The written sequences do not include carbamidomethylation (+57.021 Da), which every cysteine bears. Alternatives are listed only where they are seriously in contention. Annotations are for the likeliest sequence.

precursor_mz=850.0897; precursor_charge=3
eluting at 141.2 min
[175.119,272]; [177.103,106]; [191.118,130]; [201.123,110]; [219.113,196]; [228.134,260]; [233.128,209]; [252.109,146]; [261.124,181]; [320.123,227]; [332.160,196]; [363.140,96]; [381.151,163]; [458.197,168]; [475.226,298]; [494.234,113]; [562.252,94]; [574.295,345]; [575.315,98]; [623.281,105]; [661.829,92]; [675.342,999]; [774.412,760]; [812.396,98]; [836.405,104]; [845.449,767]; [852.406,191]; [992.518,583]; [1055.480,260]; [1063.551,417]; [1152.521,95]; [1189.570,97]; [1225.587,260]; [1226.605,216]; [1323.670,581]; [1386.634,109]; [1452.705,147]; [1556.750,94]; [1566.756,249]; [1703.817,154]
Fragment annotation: y6 675.342; b8 845.449; y7 774.412; y9 992.518; y12 1323.670; y10 1063.551; y5 574.295; y4 475.226; y1 175.119; b3 228.134; b11 1225.587; y14 1566.756; int GFD 320.123; int PY-28 233.128; int PYA 332.160; int AF 219.113; b15^2 852.406; int PY 261.124; y4-17 458.197; int HNE 381.151; b15 1703.817; y13 1452.705; int HN 252.109; int AF-28 191.118; int EIHN 494.234; int VT 201.123; y21^2 1189.570; int HNE-18 363.140; b14 1556.750; b12^2 661.829
Best candidate: AVGFDLEIHNEPYAFAVTVNGER [very strong]
Molecular formula: C115H170N30O36 | Calculated monoisotopic mass: 2547.2394 Da | Mass error: +3.1 ppm | Species: Caenorhabditis elegans | Precursor neutral mass: 2547.247 Da

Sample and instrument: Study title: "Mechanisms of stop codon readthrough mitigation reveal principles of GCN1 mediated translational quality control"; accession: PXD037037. Organisms in this study: Caenorhabditis elegans and Homo sapiens. The protease used was trypsin. The instrument was Q Exactive HF, and the fragmentation method was HCD.